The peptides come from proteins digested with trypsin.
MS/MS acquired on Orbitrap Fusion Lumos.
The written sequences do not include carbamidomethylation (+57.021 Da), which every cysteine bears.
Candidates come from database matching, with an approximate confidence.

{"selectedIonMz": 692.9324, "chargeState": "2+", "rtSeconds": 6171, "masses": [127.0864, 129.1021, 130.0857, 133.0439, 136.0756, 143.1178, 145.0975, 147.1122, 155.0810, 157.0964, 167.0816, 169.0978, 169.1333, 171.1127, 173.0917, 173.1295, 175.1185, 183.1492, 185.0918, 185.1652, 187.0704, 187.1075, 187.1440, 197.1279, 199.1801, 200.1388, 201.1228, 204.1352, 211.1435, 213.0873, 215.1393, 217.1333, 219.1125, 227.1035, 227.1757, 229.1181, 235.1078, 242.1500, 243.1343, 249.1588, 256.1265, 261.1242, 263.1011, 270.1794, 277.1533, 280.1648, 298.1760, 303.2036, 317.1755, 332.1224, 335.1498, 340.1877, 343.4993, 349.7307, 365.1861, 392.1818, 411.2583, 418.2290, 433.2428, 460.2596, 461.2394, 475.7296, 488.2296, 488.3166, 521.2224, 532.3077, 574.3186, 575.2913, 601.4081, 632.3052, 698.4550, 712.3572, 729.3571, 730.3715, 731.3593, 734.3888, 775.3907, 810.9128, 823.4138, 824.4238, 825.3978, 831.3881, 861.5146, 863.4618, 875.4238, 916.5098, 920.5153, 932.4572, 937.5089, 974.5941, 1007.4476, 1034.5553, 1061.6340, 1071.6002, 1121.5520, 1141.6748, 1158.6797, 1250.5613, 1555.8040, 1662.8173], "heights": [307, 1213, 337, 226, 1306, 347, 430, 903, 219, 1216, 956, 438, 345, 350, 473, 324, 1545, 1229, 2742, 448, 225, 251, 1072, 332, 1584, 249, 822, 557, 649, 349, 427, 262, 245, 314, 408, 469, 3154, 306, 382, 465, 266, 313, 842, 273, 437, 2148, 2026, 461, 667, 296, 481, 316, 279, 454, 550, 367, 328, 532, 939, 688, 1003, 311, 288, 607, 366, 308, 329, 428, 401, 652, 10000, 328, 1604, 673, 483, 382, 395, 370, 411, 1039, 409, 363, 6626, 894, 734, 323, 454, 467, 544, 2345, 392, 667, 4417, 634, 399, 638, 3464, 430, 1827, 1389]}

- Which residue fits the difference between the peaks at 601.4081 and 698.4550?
  Between the peaks lies a gap of 97.0469, matching proline (P), for which the residue mass is 97.0528.

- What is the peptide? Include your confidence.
  LIPSIYPISIIR - 0.99

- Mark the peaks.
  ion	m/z
Y immonium	136.0756
y_1	175.1185
a_2	199.1801
b_2	227.1757
IPS-H2O internal	280.1648
IPS internal	298.1760
y_6^2	349.7307
b_4	411.2583
PSIY internal	461.2394
y_4	488.3166
y_5	601.4081
y_6	698.4550
y_7	861.5146
y_8	974.5941
y_9	1061.6340
y_10-NH3	1141.6748
y_10	1158.6797

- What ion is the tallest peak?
  The m/z 698.4550 peak is y_6, meaning the last 6 residues (PISIIR), charge 1+.

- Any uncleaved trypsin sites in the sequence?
  No missed sites.

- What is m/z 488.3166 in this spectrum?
  The signal at m/z 488.3166 is annotated y_4: the last 4 residues (SIIR), charge 1+.